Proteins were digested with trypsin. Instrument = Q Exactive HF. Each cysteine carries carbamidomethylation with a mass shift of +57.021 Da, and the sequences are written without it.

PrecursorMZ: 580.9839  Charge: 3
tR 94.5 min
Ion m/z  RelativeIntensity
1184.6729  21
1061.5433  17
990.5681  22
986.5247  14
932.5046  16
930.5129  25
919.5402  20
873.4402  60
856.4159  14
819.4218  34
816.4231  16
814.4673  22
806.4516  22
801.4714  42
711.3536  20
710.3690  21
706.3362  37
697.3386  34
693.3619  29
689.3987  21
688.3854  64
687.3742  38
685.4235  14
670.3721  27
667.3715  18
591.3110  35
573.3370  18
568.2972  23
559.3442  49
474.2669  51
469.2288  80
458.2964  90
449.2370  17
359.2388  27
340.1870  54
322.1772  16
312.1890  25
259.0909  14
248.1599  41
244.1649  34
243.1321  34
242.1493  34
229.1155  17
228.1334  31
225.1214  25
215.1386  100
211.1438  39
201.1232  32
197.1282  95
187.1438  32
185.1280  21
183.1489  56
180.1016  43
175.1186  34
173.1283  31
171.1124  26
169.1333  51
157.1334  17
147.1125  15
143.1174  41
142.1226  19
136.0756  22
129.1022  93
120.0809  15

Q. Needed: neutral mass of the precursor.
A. Neutral mass: 1739.930 Da; formula: (m/z − 1.00728) × 3.

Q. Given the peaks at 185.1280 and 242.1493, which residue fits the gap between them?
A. Subtraction gives 57.0213, which matches the residue mass of glycine (G) (57.0215).

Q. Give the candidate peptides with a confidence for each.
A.
1. LAGLLASELGENVDLAR, 90%

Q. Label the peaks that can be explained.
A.
a2+	157.1334
y1+	175.1186
b2+	185.1280
b3+	242.1493
y3+	359.2388
y4+	474.2669
y5+	573.3370
y6+	687.3742
y7+	816.4231
y8-NH3+	856.4159
y8+	873.4402
y9+	986.5247
Probable co-eluting peptide: ELPLEEVEIETPITK/3 at m/z 580.65, with y1+ 147.1125, b2+ 243.1321, y2+ 248.1599, b3+ 340.1870, y4+ 458.2964, y5+ 559.3442, y6+ 688.3854, b6+ 711.3536, y7+ 801.4714, y8+ 930.5129